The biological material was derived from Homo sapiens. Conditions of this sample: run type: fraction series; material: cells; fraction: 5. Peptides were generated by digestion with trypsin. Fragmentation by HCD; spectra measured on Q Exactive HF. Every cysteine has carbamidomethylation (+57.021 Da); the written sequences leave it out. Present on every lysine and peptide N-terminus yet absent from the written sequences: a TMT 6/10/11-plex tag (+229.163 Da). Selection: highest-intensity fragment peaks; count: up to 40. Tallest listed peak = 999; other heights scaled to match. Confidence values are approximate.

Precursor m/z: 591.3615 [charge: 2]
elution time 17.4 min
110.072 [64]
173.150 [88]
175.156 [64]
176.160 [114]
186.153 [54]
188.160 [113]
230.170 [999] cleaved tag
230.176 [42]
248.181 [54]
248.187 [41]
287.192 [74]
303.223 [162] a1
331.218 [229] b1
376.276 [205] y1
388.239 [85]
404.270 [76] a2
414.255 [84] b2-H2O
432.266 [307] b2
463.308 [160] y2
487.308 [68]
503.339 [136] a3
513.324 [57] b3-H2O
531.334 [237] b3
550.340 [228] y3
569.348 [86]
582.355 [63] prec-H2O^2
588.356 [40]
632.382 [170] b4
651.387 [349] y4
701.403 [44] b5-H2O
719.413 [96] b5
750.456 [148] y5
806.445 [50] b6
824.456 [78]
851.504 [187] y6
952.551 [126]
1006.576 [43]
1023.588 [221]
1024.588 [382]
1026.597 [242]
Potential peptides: {"TTVTSSK": "99%"}
PTMs: only the fixed ones; Molecular formula: C45[13C]8H94N10[15N]2O17; Theoretical neutral mass: 1180.7069 Da; Precursor error: +1.3 ppm; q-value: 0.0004; From protein: Polyhomeotic-like protein 3 (PHC3, Q8NDX5); Residues the ladder does not order: none